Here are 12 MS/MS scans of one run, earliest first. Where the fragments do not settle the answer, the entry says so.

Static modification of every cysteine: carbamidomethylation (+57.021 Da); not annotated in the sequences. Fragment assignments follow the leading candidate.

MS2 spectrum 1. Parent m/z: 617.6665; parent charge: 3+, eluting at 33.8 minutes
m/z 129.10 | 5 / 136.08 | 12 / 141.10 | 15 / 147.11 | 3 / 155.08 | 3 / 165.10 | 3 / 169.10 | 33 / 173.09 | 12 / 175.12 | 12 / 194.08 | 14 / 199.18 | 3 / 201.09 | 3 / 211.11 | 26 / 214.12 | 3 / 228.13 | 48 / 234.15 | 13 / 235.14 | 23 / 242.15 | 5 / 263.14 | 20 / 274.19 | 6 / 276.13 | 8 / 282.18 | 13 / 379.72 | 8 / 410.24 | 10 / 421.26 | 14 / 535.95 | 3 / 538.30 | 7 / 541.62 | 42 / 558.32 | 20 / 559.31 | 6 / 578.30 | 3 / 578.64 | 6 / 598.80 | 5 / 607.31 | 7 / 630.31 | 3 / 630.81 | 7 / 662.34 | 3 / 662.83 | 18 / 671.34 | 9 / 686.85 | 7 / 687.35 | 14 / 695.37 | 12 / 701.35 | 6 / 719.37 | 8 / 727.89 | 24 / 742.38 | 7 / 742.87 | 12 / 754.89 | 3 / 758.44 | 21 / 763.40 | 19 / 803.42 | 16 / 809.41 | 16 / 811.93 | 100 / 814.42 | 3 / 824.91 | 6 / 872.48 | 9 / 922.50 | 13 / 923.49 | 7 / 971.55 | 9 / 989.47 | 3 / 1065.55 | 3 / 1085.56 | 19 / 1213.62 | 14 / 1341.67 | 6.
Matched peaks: y1 175.12 | y2 274.19 | y3 421.26 | y4 558.32 | y5 695.37 | y6 809.41 | y7 922.50 | y8 1085.56 | y9 1213.62 | y9++ 607.31 | y10 1341.67 | y10++ 671.34 | y11++ 727.89 | y12++ 763.40 | y13++ 811.93 | y13+++ 541.62 | b2 228.13 | y9-NH3++ 598.80 | y10-NH3++ 662.83 | y11-NH3++ 719.37 | y12-NH3++ 754.89 | y13-NH3++ 803.42 | b2-NH3 211.11 | PA-CO internal 141.10 | PA internal 169.10 | LQ internal 242.15 | PAL internal 282.18 | QPAL internal 410.24 | PALQQ internal 538.30 | Imm-Y 136.08
Candidates, best first: {"VQPALQQYINHHFVR isolated at M+1": 0.99}
From protein: Ferritin (PSYICH_LOCUS2826, A0A9P0CJ53)

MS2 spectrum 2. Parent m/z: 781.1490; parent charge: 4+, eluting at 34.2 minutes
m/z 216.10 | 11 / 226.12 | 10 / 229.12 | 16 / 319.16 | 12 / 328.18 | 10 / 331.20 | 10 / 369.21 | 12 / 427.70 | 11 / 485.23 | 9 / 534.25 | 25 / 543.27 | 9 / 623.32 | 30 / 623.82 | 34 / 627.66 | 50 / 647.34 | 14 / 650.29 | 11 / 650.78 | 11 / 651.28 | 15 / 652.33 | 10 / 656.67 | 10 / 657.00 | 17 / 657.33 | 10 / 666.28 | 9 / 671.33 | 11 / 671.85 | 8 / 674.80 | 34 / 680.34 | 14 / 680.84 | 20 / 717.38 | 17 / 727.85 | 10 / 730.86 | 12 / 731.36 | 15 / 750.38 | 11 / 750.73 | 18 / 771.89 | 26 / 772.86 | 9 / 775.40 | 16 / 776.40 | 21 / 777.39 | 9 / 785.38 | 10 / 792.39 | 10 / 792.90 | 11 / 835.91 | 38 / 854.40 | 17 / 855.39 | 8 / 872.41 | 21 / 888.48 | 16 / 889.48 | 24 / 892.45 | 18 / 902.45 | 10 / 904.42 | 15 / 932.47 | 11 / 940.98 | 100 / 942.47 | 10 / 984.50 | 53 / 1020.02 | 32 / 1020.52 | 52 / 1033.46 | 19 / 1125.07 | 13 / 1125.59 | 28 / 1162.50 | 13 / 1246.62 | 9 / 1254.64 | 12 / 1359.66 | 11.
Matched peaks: y3 331.20 | y11 1254.64 | y14++ 792.39 | y15++ 835.91 | y16++ 892.45 | y17++ 940.98 | y17+++ 627.66 | y18++ 984.50 | y18+++ 656.67 | y19++ 1020.02 | y19+++ 680.34 | y21++ 1125.07 | y21+++ 750.38 | b2 229.12 | b3 328.18 | b5 543.27 | b7 657.33 | b8 785.38 | b9 872.41 | y8-NH3 932.47 | b9-H2O 854.40 | b9-NH3 855.39 | precursor-H2O++++ 776.40 | SQ internal 216.10 | SPLA internal 369.21 | y18+++ 13C 657.00 | y14++ 13C 792.90 | y19++ 13C 1020.52
Candidates, best first: {"LDVSQGGQSPLASPLSNQSPHAYRPTTPSK isolated at M+1": 0.90}
From protein: Zasp-like motif domain-containing protein (PSYICH_LOCUS12608, A0A9P0GDG0)

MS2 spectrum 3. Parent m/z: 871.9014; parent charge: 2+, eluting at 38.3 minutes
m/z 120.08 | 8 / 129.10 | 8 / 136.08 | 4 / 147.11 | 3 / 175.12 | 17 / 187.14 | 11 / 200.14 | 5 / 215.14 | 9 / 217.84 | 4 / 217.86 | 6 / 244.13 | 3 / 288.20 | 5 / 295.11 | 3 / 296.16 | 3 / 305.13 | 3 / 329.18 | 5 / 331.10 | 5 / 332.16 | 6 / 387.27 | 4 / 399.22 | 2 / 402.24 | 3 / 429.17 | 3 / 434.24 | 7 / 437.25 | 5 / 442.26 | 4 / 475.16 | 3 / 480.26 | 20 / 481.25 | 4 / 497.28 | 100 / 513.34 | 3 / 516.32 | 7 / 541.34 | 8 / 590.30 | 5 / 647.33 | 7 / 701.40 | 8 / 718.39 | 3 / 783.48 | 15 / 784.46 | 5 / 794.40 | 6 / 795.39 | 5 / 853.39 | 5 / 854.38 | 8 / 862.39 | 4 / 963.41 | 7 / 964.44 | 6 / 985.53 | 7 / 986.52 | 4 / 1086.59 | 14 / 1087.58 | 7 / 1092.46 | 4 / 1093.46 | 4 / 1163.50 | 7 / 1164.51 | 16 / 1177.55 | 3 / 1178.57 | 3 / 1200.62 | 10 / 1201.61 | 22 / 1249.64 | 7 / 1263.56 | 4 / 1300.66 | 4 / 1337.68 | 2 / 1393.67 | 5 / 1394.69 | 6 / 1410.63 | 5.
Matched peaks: y1 175.12 | y2 288.20 | y3 387.27 | y4 516.32 | y7 783.48 | y9 985.53 | y10 1086.59 | y11 1249.64 | y13 1393.67 | b4-H2O 331.10 | b6-CH4SO 429.17 | b6-H2O 475.16 | precursor-H2O++ 862.39 | Imm-Y 136.08
Candidates, best first: {"GGSM[Oxidation]GSYTDSPGIEVIR isolated at M+1": 0.90}
From protein: alanine transaminase (PSYICH_LOCUS15622, A0A9P0GGT7)

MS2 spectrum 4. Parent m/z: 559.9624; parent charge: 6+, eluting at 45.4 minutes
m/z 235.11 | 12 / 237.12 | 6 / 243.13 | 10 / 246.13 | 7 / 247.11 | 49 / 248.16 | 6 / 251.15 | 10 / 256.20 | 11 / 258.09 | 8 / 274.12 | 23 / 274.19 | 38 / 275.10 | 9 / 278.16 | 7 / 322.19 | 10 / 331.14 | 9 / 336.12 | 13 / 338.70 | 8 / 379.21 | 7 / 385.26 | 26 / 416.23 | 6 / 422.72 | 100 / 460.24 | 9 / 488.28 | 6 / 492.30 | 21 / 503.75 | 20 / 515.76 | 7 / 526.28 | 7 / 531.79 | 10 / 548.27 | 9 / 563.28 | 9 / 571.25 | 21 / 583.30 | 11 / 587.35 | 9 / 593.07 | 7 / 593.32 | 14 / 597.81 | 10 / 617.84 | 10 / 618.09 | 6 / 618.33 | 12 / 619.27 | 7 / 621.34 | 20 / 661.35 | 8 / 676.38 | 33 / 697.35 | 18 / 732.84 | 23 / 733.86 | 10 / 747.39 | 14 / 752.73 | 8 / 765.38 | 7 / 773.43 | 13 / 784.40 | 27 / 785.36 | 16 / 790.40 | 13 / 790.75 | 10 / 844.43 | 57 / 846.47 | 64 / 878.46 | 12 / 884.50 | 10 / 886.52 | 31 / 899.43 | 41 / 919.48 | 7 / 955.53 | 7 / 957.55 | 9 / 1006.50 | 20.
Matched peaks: y3 385.26 | y6++ 338.70 | y8 919.48 | y8++ 460.24 | y10++ 597.81 | y20+++ 752.73 | b2 251.15 | b4 379.21 | b5 526.28 | b6 583.30 | b8 785.36 | y9-NH3++ 515.76
Candidates, best first: {"LHGAFGSDVVLLSRPEHASAIFQNEGPHPIR isolated at M+3": 0.85, "anything else": 0.15}

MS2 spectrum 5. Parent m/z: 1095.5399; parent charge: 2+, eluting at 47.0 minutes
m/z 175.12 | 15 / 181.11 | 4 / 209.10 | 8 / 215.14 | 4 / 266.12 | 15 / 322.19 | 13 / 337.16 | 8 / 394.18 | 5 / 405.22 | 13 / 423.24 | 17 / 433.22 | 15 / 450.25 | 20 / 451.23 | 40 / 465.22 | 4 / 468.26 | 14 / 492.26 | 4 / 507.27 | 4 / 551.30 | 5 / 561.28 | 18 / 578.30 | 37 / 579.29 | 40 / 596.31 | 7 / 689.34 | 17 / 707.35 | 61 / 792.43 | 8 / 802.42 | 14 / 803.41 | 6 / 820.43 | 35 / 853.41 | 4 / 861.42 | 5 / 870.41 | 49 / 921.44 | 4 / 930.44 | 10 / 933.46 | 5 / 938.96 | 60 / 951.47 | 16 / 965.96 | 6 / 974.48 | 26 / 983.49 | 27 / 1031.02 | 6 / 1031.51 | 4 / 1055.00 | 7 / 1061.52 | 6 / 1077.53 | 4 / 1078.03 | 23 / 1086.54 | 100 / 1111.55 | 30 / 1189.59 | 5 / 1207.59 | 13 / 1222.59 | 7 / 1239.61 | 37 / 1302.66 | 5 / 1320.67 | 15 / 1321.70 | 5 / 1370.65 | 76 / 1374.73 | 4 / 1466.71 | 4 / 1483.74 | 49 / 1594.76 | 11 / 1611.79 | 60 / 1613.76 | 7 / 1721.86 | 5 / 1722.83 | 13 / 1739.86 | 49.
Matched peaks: y1 175.12 | y2 322.19 | y3 450.25 | y4 578.30 | y6 870.41 | y7 983.49 | y8 1111.55 | y9 1239.61 | y10 1370.65 | y12 1611.79 | y13 1739.86 | y14++ 938.96 | y15++ 974.48 | y16++ 1031.02 | b4 451.23 | b5 579.29 | b6 707.35 | b7 820.43 | b8 951.47 | b10 1207.59 | b11 1320.67 | b12 1483.74 | y9-NH3 1222.59 | y13-H2O 1721.86 | y13-H2O++ 861.42 | y14-NH3++ 930.44 | y15-NH3++ 965.96 | b4-H2O 433.22 | b5-H2O 561.28 | b6-H2O 689.34 | b7-H2O 802.42 | b7-NH3 803.41 | b8-H2O 933.46 | b9-H2O 1061.52 | b10-H2O 1189.59 | b11-H2O 1302.66 | b12-NH3 1466.71 | b13-H2O 1594.76 | b14-H2O 1722.83 | a2 215.14 | a4 423.24 | a5 551.30 | a7 792.43 | precursor-H2O++ 1086.54 | AH-CO internal 181.11 | AH internal 209.10 | HQ internal 266.12 | AHQ internal 337.16 | HQQ internal 394.18 | AHQQ internal 465.22 | HQQI internal 507.27
Candidates, best first: {"ELAHQQIMQQIYEQQFR": 0.75, "anything else": 0.25}

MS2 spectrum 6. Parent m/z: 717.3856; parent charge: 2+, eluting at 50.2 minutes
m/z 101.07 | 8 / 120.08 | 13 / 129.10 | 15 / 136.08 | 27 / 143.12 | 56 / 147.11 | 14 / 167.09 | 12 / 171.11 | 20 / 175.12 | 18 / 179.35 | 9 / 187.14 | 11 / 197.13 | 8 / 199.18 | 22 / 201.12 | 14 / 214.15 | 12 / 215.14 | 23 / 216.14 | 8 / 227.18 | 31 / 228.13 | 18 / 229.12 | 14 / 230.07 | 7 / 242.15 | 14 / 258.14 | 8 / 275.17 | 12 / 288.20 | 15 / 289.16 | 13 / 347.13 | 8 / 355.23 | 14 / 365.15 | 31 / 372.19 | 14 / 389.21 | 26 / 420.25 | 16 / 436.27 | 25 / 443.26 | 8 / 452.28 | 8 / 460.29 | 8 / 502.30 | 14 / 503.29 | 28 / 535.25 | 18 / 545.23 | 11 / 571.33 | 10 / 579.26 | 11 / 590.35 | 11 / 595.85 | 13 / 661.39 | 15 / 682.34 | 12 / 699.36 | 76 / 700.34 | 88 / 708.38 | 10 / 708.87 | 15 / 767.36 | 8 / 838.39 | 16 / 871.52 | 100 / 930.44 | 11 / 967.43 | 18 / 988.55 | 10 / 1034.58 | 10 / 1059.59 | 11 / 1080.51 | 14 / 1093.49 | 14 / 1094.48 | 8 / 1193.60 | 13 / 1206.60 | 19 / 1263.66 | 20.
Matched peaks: y1 147.11 | y4 420.25 | y6 590.35 | y7 661.39 | y9 871.52 | y9++ 436.27 | y10 1034.58 | y13 1263.66 | b2 171.11 | b3 228.13 | y1-H2O 129.10 | b6-H2O 545.23 | a2 143.12 | precursor-H2O++ 708.38 | precursor-NH3++ 708.87 | AAV internal 242.15 | LAAV internal 355.23 | Imm-Y 136.08
Candidates, best first: {"GIGN[Deamidated]GYPLAAVATTK": 0.98}
From protein: Alanine--glyoxylate aminotransferase 2, mitochondrial (PSYICH_LOCUS6162, A0A9P0CSQ7)

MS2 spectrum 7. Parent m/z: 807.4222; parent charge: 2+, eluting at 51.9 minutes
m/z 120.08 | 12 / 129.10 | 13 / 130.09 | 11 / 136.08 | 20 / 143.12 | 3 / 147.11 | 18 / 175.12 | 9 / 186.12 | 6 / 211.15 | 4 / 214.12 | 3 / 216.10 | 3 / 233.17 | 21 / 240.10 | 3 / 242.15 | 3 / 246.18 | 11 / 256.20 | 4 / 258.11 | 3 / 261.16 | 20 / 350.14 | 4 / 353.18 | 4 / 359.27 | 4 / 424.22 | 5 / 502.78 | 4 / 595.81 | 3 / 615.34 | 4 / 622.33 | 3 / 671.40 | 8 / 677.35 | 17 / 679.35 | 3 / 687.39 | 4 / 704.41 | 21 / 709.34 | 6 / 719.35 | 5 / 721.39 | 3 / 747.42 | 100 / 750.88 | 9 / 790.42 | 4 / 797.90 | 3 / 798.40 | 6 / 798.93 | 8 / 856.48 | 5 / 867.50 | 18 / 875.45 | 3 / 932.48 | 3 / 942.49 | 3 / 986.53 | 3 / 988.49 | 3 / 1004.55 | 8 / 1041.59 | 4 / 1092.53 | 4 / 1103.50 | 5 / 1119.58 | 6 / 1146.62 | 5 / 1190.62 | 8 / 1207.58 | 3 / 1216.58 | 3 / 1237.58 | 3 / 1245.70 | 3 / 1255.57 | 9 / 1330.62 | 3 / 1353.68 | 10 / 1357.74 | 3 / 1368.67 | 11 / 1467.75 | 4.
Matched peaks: y1 147.11 | y3 359.27 | y7 867.50 | y8 1004.55 | y8++ 502.78 | y9 1119.58 | y10 1190.62 | y10++ 595.81 | y11 1353.68 | y11++ 677.35 | y12++ 750.88 | b2 261.16 | b3 424.22 | b9 1092.53 | b10 1255.57 | b12 1467.75 | y1-H2O 129.10 | y1-NH3 130.09 | b10-H2O 1237.58 | a2 233.17 | YAD internal 350.14 | PFTYVI internal 721.39 | Imm-F 120.08 | Imm-Y 136.08
Candidates, best first: {"IFYADHPFTYVIK": 0.60, "IFYADHPFTYIVK": 0.15, "anything else": 0.25}

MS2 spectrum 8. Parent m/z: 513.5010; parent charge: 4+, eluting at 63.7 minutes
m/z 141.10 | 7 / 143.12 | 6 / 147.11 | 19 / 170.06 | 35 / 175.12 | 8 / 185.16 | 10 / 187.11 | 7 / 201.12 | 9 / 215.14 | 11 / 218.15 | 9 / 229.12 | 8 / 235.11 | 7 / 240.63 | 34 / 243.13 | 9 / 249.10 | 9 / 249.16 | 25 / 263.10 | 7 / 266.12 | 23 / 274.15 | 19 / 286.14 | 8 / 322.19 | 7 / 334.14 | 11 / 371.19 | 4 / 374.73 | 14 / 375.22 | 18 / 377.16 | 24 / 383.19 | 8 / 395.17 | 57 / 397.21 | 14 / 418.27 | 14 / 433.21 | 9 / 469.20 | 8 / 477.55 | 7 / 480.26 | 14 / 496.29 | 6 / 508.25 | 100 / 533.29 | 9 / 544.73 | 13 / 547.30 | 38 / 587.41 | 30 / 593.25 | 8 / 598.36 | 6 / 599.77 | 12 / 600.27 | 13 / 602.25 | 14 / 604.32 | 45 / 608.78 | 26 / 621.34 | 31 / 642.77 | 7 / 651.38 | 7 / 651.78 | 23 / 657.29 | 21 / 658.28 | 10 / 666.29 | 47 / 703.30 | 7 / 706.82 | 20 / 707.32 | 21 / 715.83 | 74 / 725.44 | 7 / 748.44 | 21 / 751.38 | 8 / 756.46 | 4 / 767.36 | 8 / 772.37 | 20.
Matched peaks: y1 147.11 | y2 218.15 | y4 418.27 | y5 533.29 | y10++ 608.78 | y11++ 666.29 | y12++ 715.83 | y13++ 772.37 | b2 266.12 | b3 395.17 | b4 508.25 | b5 621.34 | b11++ 703.30 | y2-NH3 201.12 | y10-H2O++ 599.77 | y10-NH3++ 600.27 | y11-H2O++ 657.29 | y12-H2O++ 706.82 | y12-NH3++ 707.32 | b2-NH3 249.10 | b3-H2O 377.16 | a4 480.26 | EI-CO internal 215.14 | ID internal 229.12 | DF-CO internal 235.11 | EI internal 243.13 | DF internal 263.10 | QEI internal 371.19
Candidates, best first: {"HQEIIVDFQEQIDSLAK with a potassium ion in place of a proton (+37.956 Da) (unlocalised)": 0.90}
From protein: Paramyosin (PSYICH_LOCUS13448, A0A9P0GES1)

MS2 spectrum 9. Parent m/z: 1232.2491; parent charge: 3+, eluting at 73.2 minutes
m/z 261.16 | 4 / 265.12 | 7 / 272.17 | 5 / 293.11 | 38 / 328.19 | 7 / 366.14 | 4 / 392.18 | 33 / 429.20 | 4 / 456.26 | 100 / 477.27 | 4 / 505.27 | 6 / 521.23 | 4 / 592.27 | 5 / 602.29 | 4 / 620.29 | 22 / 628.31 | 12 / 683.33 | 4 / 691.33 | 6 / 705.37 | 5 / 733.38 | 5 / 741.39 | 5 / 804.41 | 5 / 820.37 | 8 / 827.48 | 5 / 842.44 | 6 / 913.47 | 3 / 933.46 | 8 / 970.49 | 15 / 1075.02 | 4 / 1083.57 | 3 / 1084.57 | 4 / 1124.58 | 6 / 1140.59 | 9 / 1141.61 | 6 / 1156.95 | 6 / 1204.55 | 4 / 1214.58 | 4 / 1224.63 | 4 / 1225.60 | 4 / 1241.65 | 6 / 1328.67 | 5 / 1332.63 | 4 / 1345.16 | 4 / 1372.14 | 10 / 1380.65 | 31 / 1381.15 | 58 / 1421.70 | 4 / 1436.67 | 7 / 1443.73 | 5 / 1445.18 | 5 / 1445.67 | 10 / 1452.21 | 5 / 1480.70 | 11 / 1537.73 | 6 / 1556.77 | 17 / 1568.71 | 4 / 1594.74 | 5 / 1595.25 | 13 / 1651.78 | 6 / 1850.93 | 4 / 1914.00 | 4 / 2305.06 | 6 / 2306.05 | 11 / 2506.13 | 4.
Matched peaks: y2 272.17 | y4 456.26 | y6 628.31 | y7 741.39 | y8 842.44 | y9 913.47 | y10 970.49 | y11 1083.57 | y12 1140.59 | y13 1241.65 | y14 1328.67 | y16 1556.77 | y26++ 1332.63 | y27++ 1381.15 | y28++ 1445.67 | y30++ 1537.73 | y31++ 1595.25 | y32++ 1651.78 | b2 293.11 | b3 392.18 | b4 505.27 | b5 620.29 | b6 733.38 | b7 804.41 | b8 933.46 | y13-NH3 1224.63 | y27-H2O++ 1372.14 | y28-H2O++ 1436.67 | b5-H2O 602.29 | a2 265.12 | a4 477.27 | VID internal 328.19 | DIAE internal 429.20 | y11 13C 1084.57
Candidates, best first: {"YEVIDIAEPGAEEAKDFMQ[Deamidated]NNSTGLGATIGDPSPR isolated at M+1": 0.55, "YEVIDIAEPGAEEAKDFMQNN[Deamidated]STGLGATIGDPSPR isolated at M+1": 0.15, "YEVIDIAEPGAEEAKDFMQNNSTGLGATIGDPSPR isolated at M+2": 0.15, "anything else": 0.15}
From protein: SH3 domain-binding glutamic acid-rich protein (PSYICH_LOCUS3795, A0A9P0CPU9)

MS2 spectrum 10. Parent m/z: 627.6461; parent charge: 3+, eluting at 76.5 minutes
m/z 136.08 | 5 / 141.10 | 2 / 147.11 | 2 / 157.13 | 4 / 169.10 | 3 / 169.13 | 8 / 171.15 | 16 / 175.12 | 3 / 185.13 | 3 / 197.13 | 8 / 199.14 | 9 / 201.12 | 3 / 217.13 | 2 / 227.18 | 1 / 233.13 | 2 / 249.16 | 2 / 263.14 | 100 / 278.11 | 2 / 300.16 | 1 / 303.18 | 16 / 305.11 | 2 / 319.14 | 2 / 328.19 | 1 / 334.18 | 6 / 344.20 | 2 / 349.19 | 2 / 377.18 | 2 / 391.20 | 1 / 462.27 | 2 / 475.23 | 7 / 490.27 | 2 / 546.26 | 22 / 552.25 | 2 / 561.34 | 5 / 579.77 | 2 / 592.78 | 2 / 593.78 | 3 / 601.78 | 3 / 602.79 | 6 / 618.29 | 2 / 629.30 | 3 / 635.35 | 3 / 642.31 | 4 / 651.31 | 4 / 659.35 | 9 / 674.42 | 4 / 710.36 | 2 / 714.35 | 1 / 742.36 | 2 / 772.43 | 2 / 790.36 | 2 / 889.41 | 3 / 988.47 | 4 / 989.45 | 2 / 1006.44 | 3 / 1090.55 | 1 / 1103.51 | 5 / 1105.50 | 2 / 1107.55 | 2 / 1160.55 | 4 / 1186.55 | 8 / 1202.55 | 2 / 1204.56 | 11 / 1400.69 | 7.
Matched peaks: y2 263.14 | y3 334.18 | b2 199.14 | b3 328.19 | b7 742.36 | b8 889.41 | b10 1103.51 | b10++ 552.25 | b11 1204.56 | b11++ 602.79 | b12++ 651.31 | b13 1400.69 | b11-H2O 1186.55 | b11-H2O++ 593.78 | b12-H2O++ 642.31 | a2 171.15 | a7 714.35 | AP-CO internal 141.10 | AP internal 169.10 | PV-CO internal 169.13 | PV internal 197.13 | GYG internal 278.11 | PVF internal 344.20 | Imm-Y 136.08
Candidates, best first: {"VVEGYGHFVDTPVFAPF": 0.99}
From protein: dihydropyrimidinase (PSYICH_LOCUS6754, A0A9P0CP27) | Cleavage: one end was not made by the enzyme

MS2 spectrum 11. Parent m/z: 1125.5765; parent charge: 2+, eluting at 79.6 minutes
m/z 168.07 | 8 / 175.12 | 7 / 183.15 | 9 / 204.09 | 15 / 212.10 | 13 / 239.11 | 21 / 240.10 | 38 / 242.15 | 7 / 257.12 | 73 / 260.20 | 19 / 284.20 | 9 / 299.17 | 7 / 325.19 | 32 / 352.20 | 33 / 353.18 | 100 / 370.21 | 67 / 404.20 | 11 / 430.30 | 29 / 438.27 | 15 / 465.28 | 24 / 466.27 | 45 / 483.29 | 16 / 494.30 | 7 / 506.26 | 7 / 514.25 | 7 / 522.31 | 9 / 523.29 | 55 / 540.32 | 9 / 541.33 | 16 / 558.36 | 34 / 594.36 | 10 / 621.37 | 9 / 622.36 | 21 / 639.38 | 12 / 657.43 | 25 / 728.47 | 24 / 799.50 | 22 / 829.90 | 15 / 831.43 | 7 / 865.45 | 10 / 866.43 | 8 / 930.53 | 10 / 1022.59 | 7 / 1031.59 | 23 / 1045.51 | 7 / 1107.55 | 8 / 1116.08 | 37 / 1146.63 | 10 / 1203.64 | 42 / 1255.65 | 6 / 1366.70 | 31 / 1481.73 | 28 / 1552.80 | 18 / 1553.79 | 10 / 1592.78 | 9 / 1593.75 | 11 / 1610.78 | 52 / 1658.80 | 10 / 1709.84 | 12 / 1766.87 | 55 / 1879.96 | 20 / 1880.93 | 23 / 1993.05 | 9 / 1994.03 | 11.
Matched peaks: y2 260.20 | y4 430.30 | y5 558.36 | y6 657.43 | y7 728.47 | y8 799.50 | y10 1031.59 | y11 1146.63 | y12 1203.64 | y13 1366.70 | y14 1481.73 | y15 1610.78 | y16 1709.84 | y17 1766.87 | y18 1879.96 | b2 257.12 | b3 370.21 | b4 483.29 | b5 540.32 | b6 639.38 | y5-NH3 541.33 | y15-H2O 1592.78 | y15-NH3 1593.75 | b2-H2O 239.11 | b2-NH3 240.10 | b3-H2O 352.20 | b3-NH3 353.18 | b4-H2O 465.28 | b4-NH3 466.27 | b5-H2O 522.31 | b5-NH3 523.29 | b6-H2O 621.37 | b6-NH3 622.36 | b8-H2O 865.45 | b8-NH3 866.43 | precursor-H2O++ 1116.08 | QL internal 242.15 | LLG internal 284.20 | AVQ internal 299.17
Candidates, best first: {"QQLLGVEDYGDTMAAVQGLLK isolated at M+1": 0.99}
From protein: Spectrin alpha chain (PSYICH_LOCUS6512, A0A9P0G8J2)

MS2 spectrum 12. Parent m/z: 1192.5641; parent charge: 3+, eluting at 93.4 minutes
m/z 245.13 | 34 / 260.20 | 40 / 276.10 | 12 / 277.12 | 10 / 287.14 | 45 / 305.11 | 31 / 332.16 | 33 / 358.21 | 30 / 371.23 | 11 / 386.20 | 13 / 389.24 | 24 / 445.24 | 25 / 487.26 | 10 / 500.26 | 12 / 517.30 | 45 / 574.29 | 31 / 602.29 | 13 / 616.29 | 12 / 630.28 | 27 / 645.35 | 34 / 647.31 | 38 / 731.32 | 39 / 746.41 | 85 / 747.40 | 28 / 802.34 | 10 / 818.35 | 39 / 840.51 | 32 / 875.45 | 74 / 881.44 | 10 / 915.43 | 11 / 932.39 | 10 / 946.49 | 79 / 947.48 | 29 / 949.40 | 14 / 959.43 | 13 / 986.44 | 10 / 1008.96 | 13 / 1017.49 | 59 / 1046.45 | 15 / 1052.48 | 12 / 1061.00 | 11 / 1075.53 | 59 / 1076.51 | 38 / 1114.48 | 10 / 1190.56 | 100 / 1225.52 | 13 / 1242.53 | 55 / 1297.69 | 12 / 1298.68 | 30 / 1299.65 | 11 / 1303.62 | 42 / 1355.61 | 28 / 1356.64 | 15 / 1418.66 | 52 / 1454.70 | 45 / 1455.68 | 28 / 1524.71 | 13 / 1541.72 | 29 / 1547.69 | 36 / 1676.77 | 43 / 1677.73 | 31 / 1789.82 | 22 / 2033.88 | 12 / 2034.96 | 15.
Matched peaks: y2 260.20 | y3 389.24 | y4 517.30 | y5 645.35 | y6 746.41 | y7 875.45 | y8 946.49 | y9 1075.53 | y10 1190.56 | y11 1303.62 | y12 1418.66 | y13 1547.69 | y14 1676.77 | y15 1789.82 | y17++ 1017.49 | y18++ 1061.00 | b3 287.14 | b4 386.20 | b6 647.31 | b11 1242.53 | b12 1355.61 | b13 1454.70 | b14 1541.72 | y3-H2O 371.23 | y17-NH3++ 1008.96 | y18-NH3++ 1052.48 | y25-H2O++ 1455.68 | b6-NH3 630.28 | b8-NH3 802.34 | b9-NH3 949.40 | b11-NH3 1225.52 | b14-NH3 1524.71 | a4 358.21 | PF internal 245.13 | FE internal 277.12 | SPF internal 332.16 | SPFL internal 445.24 | PFLE internal 487.26 | PFLEE internal 616.29 | PFLEED internal 731.32
Candidates, best first: {"TGQVNFDGFFEIVSPFLEEDLDEAETQQELK isolated at M+1": 0.99}
From protein: EF-hand domain-containing protein (PSYICH_LOCUS7317, A0A9P0CXV4)

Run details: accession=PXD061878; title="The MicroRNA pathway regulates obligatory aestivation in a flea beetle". The sample under study is from Psylliodes chrysocephalus. Experimental condition: material: whole body, adult females (pool of 4). Proteins were proteolysed with trypsin. Spectra were recorded on Q Exactive using HCD fragmentation.